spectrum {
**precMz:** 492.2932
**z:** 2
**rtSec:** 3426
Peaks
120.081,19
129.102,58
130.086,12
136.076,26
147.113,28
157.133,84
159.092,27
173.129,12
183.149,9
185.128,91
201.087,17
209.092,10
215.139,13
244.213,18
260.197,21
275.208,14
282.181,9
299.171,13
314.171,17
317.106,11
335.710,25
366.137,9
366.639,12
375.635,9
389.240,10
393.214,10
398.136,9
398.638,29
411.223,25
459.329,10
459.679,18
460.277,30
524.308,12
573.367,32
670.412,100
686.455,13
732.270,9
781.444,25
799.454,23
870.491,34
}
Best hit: LAEPLAELK
Confidence: 99%
Mods: none; Calculated monoisotopic mass: 982.5699 Da; Mass error: +2.0 ppm; Intensity explained: 66%; Bonds covered: 8 of 8; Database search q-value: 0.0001; Species: Entamoeba histolytica; Precursor neutral mass: 982.572 Da; Stretches of unproven order: none
Peak identities:
- 129.102: y1-H2O
- 130.086: y1-NH3
- 147.113: y1
- 157.133: a2
- 185.128: b2
- 201.087: internal AE
- 260.197: y2
- 282.181: internal PLA
- 314.171: b3
- 335.710: y6++
- 389.240: y3
- 393.214: b4-H2O
- 411.223: b4
- 460.277: y4
- 524.308: b5
- 670.412: y6
- 781.444: y7-H2O
- 799.454: y7
- 870.491: y8

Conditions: Organism of origin: Entamoeba histolytica HM-1:IMSS. Conditions of this sample: strain: HM-1:IMSS; material: trophozoites; genotype: HA-EhRacM overexpression; treatment: DSP crosslinking; medium: BIS medium; extract: anti-HA co-immunoprecipitation eluate. Digested with trypsin. Analysis was carried out on Orbitrap Fusion Lumos.